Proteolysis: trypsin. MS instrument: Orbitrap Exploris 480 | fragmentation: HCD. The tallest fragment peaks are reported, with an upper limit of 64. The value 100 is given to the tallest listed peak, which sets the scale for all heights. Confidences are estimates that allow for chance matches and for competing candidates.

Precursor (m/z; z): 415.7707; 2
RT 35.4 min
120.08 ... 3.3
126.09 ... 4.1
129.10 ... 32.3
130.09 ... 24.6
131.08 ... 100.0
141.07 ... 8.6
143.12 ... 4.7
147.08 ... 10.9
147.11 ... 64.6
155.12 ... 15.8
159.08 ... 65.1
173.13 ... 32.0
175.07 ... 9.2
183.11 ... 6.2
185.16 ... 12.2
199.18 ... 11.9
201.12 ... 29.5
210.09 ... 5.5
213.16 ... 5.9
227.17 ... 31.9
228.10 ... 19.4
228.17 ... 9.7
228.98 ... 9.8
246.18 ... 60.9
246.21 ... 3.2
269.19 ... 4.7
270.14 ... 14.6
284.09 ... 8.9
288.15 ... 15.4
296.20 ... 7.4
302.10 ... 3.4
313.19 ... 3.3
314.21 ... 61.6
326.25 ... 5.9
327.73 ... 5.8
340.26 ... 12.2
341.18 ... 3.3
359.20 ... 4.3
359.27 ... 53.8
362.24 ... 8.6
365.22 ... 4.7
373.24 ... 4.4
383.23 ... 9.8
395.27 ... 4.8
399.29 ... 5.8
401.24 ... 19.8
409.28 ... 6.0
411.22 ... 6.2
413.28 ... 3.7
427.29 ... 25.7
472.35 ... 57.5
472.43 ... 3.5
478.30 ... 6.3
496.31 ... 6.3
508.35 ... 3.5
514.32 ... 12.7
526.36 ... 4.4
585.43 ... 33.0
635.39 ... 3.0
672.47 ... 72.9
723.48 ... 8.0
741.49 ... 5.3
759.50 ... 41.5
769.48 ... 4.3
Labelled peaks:
147.11 y1 +K
246.18 y2 +V
359.27 y3 +L
472.35 y4 +I
585.43 y5 +L
672.47 y6 +S
759.50 y7 +S
159.08 b2 +AS
129.10 y1-H2O
130.09 y1-NH3
228.17 y2-H2O
327.73 y6-H2O++
741.49 y7-H2O
141.07 b2-H2O
228.10 b3-H2O
341.18 b4-H2O
131.08 a2
147.08 internal SS-CO
173.13 internal SL-CO
175.07 internal SS
183.11 internal SL-H2O
185.16 internal LV-CO
199.18 internal LI-CO
201.12 internal SL
213.16 internal LV
227.17 internal LI
270.14 internal SSL-H2O
288.15 internal SSL
296.20 internal SLI-H2O
314.21 internal SLI
326.25 internal ILV
340.26 internal LIL
401.24 internal SSLI
427.29 internal SLIL
Best match: ASSLILVK (likely, 80%); alternatively ASSIILVK (unlikely, 20%)
The sequence fits with Ile and with Leu.
Neutral mass: 829.527 Da